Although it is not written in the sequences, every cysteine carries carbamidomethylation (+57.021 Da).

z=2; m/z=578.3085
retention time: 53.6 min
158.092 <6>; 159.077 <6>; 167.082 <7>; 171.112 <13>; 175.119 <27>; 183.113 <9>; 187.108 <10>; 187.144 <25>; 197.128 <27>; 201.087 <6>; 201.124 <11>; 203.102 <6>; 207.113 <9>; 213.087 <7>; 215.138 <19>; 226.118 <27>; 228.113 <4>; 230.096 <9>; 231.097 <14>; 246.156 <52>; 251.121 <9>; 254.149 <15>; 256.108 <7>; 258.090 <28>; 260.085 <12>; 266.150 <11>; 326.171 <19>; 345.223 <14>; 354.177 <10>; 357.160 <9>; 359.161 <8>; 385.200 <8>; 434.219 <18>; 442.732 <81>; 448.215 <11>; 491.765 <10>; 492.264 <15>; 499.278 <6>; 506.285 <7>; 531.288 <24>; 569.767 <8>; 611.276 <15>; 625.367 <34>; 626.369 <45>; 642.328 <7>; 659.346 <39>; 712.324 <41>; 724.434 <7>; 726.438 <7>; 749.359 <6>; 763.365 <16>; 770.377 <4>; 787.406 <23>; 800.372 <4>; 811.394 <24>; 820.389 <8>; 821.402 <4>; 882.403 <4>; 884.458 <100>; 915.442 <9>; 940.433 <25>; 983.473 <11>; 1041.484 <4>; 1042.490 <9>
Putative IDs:
1. ASLPQQGEGLR (prob. 99%)
PTMs: none
Molecular formula: C48H82N16O17
Calculated mass: 1154.6044 Da
Matched intensity: 39%
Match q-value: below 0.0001
Protein's organism: Ruegeria pomeroyi
Neutral mass: 1154.602 Da
Order taken from the database: A1-S2, G7-E8, G9-L10
Peak assignments: 158.09 is y(1)-NH3, 159.08 is b(2), 175.12 is y(1), 254.15 is b(3)-H2O, 266.15 is y(5)^2+, 345.22 is y(3), 354.18 is internal PQQ, 385.20 is y(7)-H2O^2+, 434.22 is y(8)-NH3^2+, 442.73 is y(8)^2+, 499.28 is y(9)^2+, 531.29 is y(5), 659.35 is y(6), 770.38 is y(7)-NH3, 787.41 is y(7), 811.39 is b(8), 884.46 is y(8)

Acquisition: The study covers Alteromonas macleodii and Ruegeria pomeroyi DSS-3. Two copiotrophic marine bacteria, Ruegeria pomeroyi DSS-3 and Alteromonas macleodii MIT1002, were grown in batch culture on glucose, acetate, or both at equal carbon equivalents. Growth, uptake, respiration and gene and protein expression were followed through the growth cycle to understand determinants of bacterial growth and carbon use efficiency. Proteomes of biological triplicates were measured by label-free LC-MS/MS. Experimental condition: strain: DSS-3; material: cells; medium: acetate. For digestion, trypsin was used. Acquisition was done on Orbitrap Fusion.